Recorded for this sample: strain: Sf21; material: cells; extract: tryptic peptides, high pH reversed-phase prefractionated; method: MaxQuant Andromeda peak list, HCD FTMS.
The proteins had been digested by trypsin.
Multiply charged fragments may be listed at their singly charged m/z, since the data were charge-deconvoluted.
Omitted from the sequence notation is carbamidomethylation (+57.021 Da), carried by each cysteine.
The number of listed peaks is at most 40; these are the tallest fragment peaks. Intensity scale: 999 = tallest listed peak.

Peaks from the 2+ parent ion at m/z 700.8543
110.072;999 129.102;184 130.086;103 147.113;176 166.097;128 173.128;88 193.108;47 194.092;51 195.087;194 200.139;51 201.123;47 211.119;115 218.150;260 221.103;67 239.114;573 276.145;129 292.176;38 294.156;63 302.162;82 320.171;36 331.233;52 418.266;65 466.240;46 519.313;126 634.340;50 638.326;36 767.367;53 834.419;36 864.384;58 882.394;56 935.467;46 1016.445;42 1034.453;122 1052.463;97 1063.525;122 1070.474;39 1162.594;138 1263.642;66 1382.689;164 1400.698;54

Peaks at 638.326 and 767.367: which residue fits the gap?
The gap amounts to 129.041; the matching residue is glutamate (E) at residue mass 129.043.

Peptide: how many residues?
14 residues in total.

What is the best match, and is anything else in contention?
HTVGATAEDTSIAK
Assignment confidence: near certain, 99%
Not ruled out: -

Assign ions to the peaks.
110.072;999[imm H] 129.102;184[y1-H2O] 130.086;103[y1-NH3] 147.113;176[y1] 166.097;128[unassigned] 173.128;88[unassigned] 193.108;47[unassigned] 194.092;51[unassigned] 195.087;194[unassigned] 200.139;51[y2-H2O] 201.123;47[y2-NH3] 211.119;115[a2] 218.150;260[y2] 221.103;67[b2-H2O] 239.114;573[b2] 276.145;129[unassigned] 292.176;38[unassigned] 294.156;63[unassigned] 302.162;82[unassigned] 320.171;36[b3-H2O] 331.233;52[y3] 418.266;65[y4] 466.240;46[b5] 519.313;126[y5] 634.340;50[y6] 638.326;36[b7] 767.367;53[b8] 834.419;36[y8] 864.384;58[b9-H2O] 882.394;56[b9] 935.467;46[y9] 1016.445;42[unassigned] 1034.453;122[unassigned] 1052.463;97[b11-H2O] 1063.525;122[y11] 1070.474;39[b11] 1162.594;138[y12] 1263.642;66[y13] 1382.689;164[unassigned] 1400.698;54[precursor]

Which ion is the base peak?
The ion at m/z 110.072 is imm H, corresponding to the immonium ion of histidine.

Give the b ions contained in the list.
b2, b5, b7, b8, b9 and b11.